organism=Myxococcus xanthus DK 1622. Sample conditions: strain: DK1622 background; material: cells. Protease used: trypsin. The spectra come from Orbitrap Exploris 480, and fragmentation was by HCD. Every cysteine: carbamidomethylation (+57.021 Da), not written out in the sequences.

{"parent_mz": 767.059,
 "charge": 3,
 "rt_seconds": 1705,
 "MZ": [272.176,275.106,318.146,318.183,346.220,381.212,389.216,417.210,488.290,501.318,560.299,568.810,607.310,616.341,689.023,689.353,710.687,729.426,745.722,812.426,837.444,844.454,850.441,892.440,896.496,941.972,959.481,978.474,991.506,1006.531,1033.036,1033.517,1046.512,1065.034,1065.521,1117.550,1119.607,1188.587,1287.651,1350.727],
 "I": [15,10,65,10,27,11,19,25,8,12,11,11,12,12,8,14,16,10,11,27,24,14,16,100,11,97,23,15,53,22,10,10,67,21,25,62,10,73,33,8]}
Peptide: AVM[Oxidation]VVCSSVETFRPLPESFK (prob. 90%)
PTMs: oxidation on M3 | Formula: C102H163N25O31S2 | Intensity explained: 42% | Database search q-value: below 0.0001 | From protein: Myo-inositol-1-phosphate synthase (MXAN_0452, Q1DF51) | Location: 163-182 | Protein's organism: Myxococcus xanthus | Order not shown by the fragments: A1-V2, S7-V9, E10-L15, P16-E17, S18-K20
Assignments: 381.212 -> y3; 607.310 -> y5; 1350.727 -> y11; 812.426 -> y14^2; 892.440 -> y15^2; 941.972 -> y16^2; 991.506 -> y17^2; 1065.034 -> y18^2; 318.146 -> b3; 417.210 -> b4; 745.722 -> prec-64^3